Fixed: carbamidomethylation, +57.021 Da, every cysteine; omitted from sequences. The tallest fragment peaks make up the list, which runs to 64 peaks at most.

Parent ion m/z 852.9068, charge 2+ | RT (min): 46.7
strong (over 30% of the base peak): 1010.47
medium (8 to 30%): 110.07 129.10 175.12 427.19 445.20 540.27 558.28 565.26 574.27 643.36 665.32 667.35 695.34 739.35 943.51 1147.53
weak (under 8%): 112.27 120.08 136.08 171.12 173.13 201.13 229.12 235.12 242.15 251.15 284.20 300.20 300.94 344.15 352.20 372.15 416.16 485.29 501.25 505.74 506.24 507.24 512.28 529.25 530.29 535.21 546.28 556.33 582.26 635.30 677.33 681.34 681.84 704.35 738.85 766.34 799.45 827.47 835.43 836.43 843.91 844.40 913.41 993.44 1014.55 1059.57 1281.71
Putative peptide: LDDTIHPFMQSMNR - 99%
Chemical formula: C72H113N21O23S2
Error: +13.5 ppm
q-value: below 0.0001
Order not shown by the fragments: L1-D2, S11-N13
Identified fragments: y1 at 175.12, y4 at 507.24, y5 at 635.30, y6 at 766.34, y7 at 913.41, y8 at 1010.47, y8 2+ at 505.74, y9 at 1147.53, y9 2+ at 574.27, y11 2+ at 681.34, y12 2+ at 738.85, b2 at 229.12, b3 at 344.15, b4 at 445.20, b5 at 558.28, b6 at 695.34, y8-NH3 at 993.44, y9-H2O 2+ at 565.26, b4-H2O at 427.19, b5-H2O at 540.27, b6-H2O at 677.33, a2 at 201.13, a5 at 530.29, a6 at 667.35, precursor-H2O 2+ at 843.91, precursor-NH3 2+ at 844.40, int. HP at 235.12, int. IH at 251.15, int. TIH at 352.20, immonium H at 110.07, immonium F at 120.08, y11 2+ M+1 at 681.84, y12 2+ M+1 at 739.35

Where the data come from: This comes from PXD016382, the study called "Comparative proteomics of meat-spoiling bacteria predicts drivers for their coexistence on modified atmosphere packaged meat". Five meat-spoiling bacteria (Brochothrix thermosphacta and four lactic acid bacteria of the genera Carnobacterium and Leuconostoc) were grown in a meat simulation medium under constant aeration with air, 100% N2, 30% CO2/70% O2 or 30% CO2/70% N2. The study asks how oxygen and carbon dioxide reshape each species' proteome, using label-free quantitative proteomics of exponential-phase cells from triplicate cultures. The digest was prepared with trypsin. Instrument: Q Exactive HF-X, HCD.